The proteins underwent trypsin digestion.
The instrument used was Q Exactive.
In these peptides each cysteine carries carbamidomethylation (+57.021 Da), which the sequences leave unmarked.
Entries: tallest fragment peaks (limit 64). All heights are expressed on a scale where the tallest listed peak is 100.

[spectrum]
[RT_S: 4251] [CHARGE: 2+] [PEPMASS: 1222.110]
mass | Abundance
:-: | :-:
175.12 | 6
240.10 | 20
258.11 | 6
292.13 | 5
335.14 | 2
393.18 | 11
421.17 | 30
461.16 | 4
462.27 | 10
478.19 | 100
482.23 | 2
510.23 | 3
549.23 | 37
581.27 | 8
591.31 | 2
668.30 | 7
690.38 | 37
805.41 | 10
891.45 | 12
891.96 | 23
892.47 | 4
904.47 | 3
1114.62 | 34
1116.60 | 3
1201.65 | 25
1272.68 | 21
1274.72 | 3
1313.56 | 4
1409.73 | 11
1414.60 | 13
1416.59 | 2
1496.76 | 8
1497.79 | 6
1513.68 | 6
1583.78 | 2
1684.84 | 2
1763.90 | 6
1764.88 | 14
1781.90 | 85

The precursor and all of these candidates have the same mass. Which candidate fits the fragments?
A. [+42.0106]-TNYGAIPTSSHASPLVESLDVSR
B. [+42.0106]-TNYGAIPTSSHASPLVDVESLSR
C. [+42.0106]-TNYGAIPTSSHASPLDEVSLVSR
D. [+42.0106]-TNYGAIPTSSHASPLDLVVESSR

Choose B, [+42.0106]-TNYGAIPTSSHASPLVDVESLSR. Match counts for b and y ions: 16 for A, 18 for B, 15 for C and 15 for D.

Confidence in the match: very strong
Identified fragments: 175.12: y1, 240.10: b2-H2O, 258.11: b2, 292.13: int. YGA, 335.14: int. NYG, 393.18: a3, 421.17: b3, 461.16: b4-NH3, 462.27: y4, 478.19: b4, 549.23: b5, 581.27: int. PTSSHA, 591.31: y5, 690.38: y6, 805.41: y7, 891.45: y17²⁺, 891.96: y17²⁺+i, 904.47: y8, 1114.62: y10, 1201.65: y11, 1272.68: y12, 1409.73: y13, 1496.76: y14, 1684.84: y16, 1763.90: y17-H2O, 1764.88: y17-NH3, 1781.90: y17